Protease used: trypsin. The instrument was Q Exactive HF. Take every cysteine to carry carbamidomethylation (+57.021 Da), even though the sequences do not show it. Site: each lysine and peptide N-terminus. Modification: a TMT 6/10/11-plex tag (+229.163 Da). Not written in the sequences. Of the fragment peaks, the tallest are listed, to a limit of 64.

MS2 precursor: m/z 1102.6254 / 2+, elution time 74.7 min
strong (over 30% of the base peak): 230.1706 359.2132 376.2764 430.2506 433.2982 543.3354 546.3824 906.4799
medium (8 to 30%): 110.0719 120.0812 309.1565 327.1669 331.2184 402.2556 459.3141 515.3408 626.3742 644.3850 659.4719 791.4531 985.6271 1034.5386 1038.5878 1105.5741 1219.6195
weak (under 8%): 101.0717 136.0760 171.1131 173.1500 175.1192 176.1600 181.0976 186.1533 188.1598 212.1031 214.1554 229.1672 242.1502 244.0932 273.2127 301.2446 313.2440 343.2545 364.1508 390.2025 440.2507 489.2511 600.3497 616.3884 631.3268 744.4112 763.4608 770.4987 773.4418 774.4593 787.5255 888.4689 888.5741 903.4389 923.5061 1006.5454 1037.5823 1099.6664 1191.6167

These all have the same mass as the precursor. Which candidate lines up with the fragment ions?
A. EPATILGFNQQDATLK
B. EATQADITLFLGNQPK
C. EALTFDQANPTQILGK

Answer: C
Matched b and y ions: 3 for A, 5 for B and 17 for C.

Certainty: 0.99
Peak annotations: 376.2764 [y1 +K], 433.2982 [y2 +G], 546.3824 [y3 +L], 659.4719 [y4 +I], 787.5255 [y5 +Q], 888.5741 [y6 +T], 985.6271 [y7 +P], 1099.6664 [y8 +N], 359.2132 [b1 +E], 430.2506 [b2 +A], 543.3354 [b3 +L], 644.3850 [b4 +T], 791.4531 [b5 +F], 906.4799 [b6 +D], 1034.5386 [b7 +Q], 1105.5741 [b8 +A], 1219.6195 [b9 +N], 770.4987 [y5-NH3], 626.3742 [b4-H2O], 773.4418 [b5-H2O], 888.4689 [b6-H2O], 331.2184 [a1], 402.2556 [a2], 515.3408 [a3], 616.3884 [a4], 763.4608 [a5], 1006.5454 [a7], 1191.6167 [a9], 171.1131 [internal LG], 212.1031 [internal NP], 214.1554 [internal QI-CO], 242.1502 [internal QI], 244.0932 [internal DQ], 309.1565 [internal PTQ-H2O], 327.1669 [internal PTQ], 364.1508 [internal TFD], 440.2507 [internal PTQI], 101.0717 [immonium Q], 120.0812 [immonium F], 230.1706 [cleaved tag]